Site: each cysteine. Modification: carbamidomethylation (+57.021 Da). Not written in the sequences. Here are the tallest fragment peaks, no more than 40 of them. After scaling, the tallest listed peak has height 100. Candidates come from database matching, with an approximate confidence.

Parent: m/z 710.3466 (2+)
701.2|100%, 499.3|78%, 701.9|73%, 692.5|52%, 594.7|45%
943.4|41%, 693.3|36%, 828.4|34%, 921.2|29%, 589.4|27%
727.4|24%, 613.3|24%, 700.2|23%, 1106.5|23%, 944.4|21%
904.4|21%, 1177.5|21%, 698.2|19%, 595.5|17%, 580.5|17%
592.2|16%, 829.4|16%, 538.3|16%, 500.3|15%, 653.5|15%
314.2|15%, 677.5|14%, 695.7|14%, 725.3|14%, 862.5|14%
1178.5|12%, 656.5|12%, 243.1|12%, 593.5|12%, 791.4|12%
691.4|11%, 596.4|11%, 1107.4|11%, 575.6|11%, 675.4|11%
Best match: LEAYDTNNPNLR [0.99]
Elemental formula: C60H94N18O22
Precursor error: -0.3 ppm
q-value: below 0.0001
Measured neutral mass: 1418.679 Da
Order not fixed by the main ion series: L1-E2, P9-R12
Marked peaks: 243.1 -> b2, 314.2 -> b3, 499.3 -> y4, 500.3 -> y4 iso1, 589.4 -> y10 2+, 592.2 -> b5, 613.3 -> y5, 675.4 -> b6-H2O, 701.2 -> parent-H2O 2+, 727.4 -> y6, 828.4 -> y7, 829.4 -> y7 iso1, 904.4 -> b8-NH3, 921.2 -> b8, 943.4 -> y8, 944.4 -> y8 iso1, 1106.5 -> y9, 1107.4 -> y9 iso1, 1177.5 -> y10, 1178.5 -> y10 iso1

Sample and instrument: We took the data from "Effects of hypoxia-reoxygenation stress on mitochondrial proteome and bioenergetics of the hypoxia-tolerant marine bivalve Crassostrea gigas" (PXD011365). Material from Magallana gigas was analysed. Conditions of this sample: material: gill mitochondria; extract: phosphoprotein-enriched mitochondrial proteins. enzyme=trypsin. The fragment scans are low resolution (about ±0.5 m/z).